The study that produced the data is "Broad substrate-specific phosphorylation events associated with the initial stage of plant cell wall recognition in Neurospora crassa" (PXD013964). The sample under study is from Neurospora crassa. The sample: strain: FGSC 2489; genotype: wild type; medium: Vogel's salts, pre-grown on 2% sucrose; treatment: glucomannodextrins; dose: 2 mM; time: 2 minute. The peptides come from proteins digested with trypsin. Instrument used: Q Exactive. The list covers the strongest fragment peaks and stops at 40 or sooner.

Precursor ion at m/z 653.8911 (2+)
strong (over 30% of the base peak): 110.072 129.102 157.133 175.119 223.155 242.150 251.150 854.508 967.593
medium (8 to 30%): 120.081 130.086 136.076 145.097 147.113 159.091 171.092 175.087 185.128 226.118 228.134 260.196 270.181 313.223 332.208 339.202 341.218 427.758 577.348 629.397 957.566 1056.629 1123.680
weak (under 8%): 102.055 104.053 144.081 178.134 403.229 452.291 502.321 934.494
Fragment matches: 102.055 [Imm-E], 110.072 [Imm-H], 129.102 [y1-H2O], 130.086 [y1-NH3], 147.113 [y1], 223.155 [a2], 228.134 [internal-VGA], 251.150 [b2], 260.196 [y2], 270.181 [internal-LVG], 332.208 [b3-H2O], 341.218 [internal-LVGA], 403.229 [b8^2], 502.321 [y4], 577.348 [b6], 934.494 [b9], 957.566 [y9], 1056.629 [y10]
Best match: HLVGAVLDELLK (99%)
Formula: C60H103N15O17
Calculated monoisotopic mass: 1305.7656 Da
Explained intensity: 42%
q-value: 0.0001
Stretches of unproven order: H1-L2, G4-V6, L7-D8